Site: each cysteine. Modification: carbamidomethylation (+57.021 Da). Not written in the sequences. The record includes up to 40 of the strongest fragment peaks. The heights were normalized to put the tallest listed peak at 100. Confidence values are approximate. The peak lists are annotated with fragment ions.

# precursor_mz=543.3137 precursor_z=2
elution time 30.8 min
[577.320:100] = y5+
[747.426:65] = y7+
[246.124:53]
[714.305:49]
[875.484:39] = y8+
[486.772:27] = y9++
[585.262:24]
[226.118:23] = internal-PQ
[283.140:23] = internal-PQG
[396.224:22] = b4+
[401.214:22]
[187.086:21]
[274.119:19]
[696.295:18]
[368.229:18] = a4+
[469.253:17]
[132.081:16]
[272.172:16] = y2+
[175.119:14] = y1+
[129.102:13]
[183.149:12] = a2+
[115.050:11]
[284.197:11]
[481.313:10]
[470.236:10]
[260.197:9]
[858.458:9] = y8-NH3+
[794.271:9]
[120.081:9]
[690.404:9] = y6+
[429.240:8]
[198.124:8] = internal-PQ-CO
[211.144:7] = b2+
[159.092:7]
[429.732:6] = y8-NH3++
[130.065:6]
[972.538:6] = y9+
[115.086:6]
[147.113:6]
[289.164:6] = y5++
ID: LPQGLPAHPR (confidence 99%)
Calculated monoisotopic mass: 1084.6142 Da
Error: -1.2 ppm
Explained intensity: 54%
Taxon: Homo sapiens
Precursor neutral mass: 1084.613 Da

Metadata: In terms of species, the sample is from Homo sapiens. The protease used was trypsin. Method used for fragmentation: HCD.